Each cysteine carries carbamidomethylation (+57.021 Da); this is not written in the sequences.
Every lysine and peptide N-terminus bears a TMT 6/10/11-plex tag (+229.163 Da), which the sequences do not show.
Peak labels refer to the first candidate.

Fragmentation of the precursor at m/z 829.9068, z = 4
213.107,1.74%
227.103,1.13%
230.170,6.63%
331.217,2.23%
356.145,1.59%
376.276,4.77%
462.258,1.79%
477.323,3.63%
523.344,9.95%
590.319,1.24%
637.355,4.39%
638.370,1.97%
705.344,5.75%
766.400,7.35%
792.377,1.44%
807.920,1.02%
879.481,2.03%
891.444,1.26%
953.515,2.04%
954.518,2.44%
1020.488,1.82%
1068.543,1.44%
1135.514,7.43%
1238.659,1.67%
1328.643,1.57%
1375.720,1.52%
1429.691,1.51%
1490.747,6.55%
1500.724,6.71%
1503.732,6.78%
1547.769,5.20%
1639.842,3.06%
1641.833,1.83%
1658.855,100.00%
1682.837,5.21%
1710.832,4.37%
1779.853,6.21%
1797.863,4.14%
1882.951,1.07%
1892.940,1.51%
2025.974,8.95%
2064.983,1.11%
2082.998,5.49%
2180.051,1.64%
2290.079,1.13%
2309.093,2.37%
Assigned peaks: 376.28 (y1 +K); 477.32 (y2 +T); 637.36 (y3 +C); 766.40 (y4 +E); 879.48 (y5 +I); 1238.66 (b7); 1375.72 (b8 +H); 1490.75 (b9 +D); 1547.77 (b10 +G); 1710.83 (b11 +Y); 1797.86 (b12 +S); 2025.97 (b14 +LD); 2083.00 (b15 +G); 2180.05 (b16 +P); 2309.09 (b17 +E); 1779.85 (b12-H2O); 1892.94 (b13-H2O); 2064.98 (b15-H2O); 1682.84 (a11); 356.15 (int. PEE); 230.17 (intact tag)
Peptide call: DKATFGCHDGYSLDGPEEIECTK - 99%
Elemental formula: C134[13C]12H225N32[15N]3O48S2; Mass error: -0.5 ppm; Intensity explained: 34%; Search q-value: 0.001; From protein: Beta-2-glycoprotein 1 (APOH, P02749); Protein's organism: Homo sapiens; Order not fixed by the main ion series: D1-C7, L13-D14

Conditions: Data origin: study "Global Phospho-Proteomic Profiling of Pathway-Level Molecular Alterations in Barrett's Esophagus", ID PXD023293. This one is from Homo sapiens. The sample: material: esophageal biopsy; multiplexed: Barrett's esophagus, paired adjacent normal and non-Barrett's control biopsies. The proteins underwent trypsin digestion. Acquisition was done on Q Exactive HF-X. Processing: isotope clusters collapsed and converted to charge 1; other peaks left as measured.